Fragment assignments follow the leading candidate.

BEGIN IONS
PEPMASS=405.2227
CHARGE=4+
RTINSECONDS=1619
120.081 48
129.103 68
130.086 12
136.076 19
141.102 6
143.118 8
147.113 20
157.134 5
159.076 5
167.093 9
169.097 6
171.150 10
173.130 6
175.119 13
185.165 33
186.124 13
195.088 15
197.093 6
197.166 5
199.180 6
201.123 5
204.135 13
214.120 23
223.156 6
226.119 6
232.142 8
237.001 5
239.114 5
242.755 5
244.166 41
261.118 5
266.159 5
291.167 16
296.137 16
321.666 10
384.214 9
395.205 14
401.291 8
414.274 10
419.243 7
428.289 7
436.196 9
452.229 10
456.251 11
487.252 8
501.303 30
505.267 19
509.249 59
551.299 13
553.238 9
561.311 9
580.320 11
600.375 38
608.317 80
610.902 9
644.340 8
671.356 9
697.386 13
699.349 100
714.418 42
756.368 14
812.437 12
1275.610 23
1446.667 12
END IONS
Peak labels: y(1)+ (147.113), y(2)+ (204.135), y(3)+ (291.167), y(5)+ (505.267), y(6)++ (321.666), y(7)+ (699.349), y(8)+ (812.437), y(9)++ (456.251), b(1)+ (159.076), b(2)+ (296.137), b(3)+ (395.205), b(4)+ (509.249), b(5)+ (608.317), y(1)-H2O+ (129.103), y(1)-NH3+ (130.086), y(2)-H2O+ (186.124), y(4)-NH3++ (195.088), y(5)-H2O+ (487.252), a(5)+ (580.320)
Top hit: (cam)-THVNVVVIGHVDSGK
P(correct): 0.80
Could also be: TH(cam)VNVVVIGHVDSGK 0.10
From protein: Elongation factor 1-alpha 1 (TEF1, P0CY35) | Residues: 6-20 | Organism: Candida albicans

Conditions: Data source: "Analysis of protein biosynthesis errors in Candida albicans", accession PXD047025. Derived from Candida albicans. Experimental condition: strain: T0; genotype: wild type; material: cells; medium: YPD; time: exponential phase (OD 1.0-1.5). Digestion: trypsin. The mass spectrometer used for acquisition was Q Exactive.